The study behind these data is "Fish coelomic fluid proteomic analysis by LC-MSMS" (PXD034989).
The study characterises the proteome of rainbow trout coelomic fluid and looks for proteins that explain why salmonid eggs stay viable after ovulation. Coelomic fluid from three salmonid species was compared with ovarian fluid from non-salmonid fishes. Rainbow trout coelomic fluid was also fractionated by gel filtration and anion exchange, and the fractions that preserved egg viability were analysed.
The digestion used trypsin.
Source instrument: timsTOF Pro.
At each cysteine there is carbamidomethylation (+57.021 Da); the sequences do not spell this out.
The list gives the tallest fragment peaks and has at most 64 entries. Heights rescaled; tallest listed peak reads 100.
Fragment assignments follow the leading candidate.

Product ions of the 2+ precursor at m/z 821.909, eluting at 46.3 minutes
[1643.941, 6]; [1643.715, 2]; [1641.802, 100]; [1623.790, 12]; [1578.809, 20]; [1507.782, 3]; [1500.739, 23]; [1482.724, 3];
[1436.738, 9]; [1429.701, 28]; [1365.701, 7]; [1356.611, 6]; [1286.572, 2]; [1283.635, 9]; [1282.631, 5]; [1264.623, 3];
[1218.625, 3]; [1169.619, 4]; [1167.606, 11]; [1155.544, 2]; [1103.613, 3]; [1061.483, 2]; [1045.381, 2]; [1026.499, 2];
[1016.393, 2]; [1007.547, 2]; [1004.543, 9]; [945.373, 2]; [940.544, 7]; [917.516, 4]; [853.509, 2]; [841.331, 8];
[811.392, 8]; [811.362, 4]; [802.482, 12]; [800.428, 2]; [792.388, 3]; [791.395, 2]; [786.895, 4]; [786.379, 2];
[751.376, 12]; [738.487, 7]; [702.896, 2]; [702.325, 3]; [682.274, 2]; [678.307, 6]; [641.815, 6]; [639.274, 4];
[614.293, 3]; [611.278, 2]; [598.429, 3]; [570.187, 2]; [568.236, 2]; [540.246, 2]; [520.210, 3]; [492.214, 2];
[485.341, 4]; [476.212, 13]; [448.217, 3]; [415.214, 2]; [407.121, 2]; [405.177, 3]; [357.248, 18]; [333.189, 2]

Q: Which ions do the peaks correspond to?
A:
m/z 357.248: y3
m/z 485.341: y4
m/z 598.429: y5
m/z 802.482: y7
m/z 917.516: y8
m/z 1004.543: y9
m/z 1167.606: y10
m/z 1282.631: y11
m/z 641.815: y11(2+)
m/z 1429.701: y12
m/z 1500.739: y13
m/z 786.379: y14(2+)
m/z 476.212: b5
m/z 639.274: b6
m/z 841.331: b8
m/z 1045.381: b10
m/z 1286.572: b12
m/z 738.487: y7-CH4SO
m/z 853.509: y8-CH4SO
m/z 940.544: y9-CH4SO
m/z 1103.613: y10-CH4SO
m/z 1218.625: y11-CH4SO
m/z 1264.623: y11-H2O
m/z 1365.701: y12-CH4SO
m/z 1436.738: y13-CH4SO
m/z 1482.724: y13-H2O
m/z 1507.782: y14-CH4SO
m/z 448.217: a5
m/z 611.278: a6
m/z 405.177: AAFD internal
m/z 407.121: SDGM[+15.9949] internal

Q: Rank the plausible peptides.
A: AAAFDYSDGM[+15.9949]IKPLK - 99%

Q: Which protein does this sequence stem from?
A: Complement C3-like (LOC109052108, A0A9Q9YH83, Cyprinus carpio), residues 899 to 913 (shared; other genes: 1).

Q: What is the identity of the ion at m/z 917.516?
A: The ion y8 gives the peak at m/z 917.516; it corresponds to the last 8 residues (DGMIKPLK), charge 1+.

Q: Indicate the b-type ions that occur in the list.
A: b5, b6, b8, b10 and b12.

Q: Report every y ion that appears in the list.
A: y3, y4, y5, y7, y8, y9, y10, y11, y12, y13 and y14.